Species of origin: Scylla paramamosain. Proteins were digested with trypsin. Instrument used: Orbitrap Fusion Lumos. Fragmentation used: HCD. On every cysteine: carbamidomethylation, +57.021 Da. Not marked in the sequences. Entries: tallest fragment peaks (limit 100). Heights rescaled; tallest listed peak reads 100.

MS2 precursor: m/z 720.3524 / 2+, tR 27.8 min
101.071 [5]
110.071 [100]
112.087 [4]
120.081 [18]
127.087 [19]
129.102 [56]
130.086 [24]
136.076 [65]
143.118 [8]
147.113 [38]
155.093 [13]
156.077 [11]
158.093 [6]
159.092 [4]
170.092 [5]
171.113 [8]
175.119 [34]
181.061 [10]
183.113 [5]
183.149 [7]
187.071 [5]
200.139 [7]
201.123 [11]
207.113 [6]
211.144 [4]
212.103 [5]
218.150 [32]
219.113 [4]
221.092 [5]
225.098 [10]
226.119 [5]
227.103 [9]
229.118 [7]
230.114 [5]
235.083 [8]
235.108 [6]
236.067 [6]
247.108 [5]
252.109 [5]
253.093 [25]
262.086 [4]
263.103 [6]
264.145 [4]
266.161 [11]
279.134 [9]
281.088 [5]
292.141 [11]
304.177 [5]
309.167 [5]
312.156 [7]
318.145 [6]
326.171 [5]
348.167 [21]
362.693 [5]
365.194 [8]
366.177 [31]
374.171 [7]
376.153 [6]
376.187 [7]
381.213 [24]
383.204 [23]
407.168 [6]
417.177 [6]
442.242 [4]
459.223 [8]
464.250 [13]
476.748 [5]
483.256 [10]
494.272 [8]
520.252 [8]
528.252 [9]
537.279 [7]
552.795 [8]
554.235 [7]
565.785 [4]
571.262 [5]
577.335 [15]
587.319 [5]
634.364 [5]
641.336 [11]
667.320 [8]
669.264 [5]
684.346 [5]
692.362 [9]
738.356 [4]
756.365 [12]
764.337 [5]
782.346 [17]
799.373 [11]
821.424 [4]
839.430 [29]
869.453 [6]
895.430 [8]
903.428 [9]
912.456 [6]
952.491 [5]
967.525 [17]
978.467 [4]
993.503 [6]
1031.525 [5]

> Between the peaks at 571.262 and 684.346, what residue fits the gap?
Spacing 113.084 -> leucine or isoleucine (L/I), residue mass 113.084.

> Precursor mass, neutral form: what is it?
M = (m/z − 1.00728) × 2 = 1438.690 Da.

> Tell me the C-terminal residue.
Lysine, i.e. K.

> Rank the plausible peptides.
LDHKFDLM(+15.99)YNK
Confidence in the match: very high, 99%

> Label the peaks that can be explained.
147.11 -> y1 +K, 571.26 -> y4 +M(+15.99)YN, 684.35 -> y5 +L, 799.37 -> y6 +D, 229.12 -> b2 +LD, 366.18 -> b3 +H, 494.27 -> b4 +K, 641.34 -> b5 +F, 756.37 -> b6 +D, 869.45 -> b7 +L, 129.10 -> y1-H2O, 130.09 -> y1-NH3, 554.24 -> y4-NH3, 667.32 -> y5-NH3, 782.35 -> y6-NH3, 348.17 -> b3-H2O, 738.36 -> b6-H2O, 952.49 -> b8-CH4SO, 201.12 -> a2, 376.15 -> int DLM(+15.99), 376.19 -> int FDL, 110.07 -> imm H, 120.08 -> imm F, 136.08 -> imm Y

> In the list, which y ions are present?
y1, y4, y5 and y6.

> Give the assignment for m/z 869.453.
m/z 869.453, ion b7, the first 7 residues (LDHKFDL), charge 1+.

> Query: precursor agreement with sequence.
The m/z should be 720.3530 in theory, so the error is -0.9 ppm.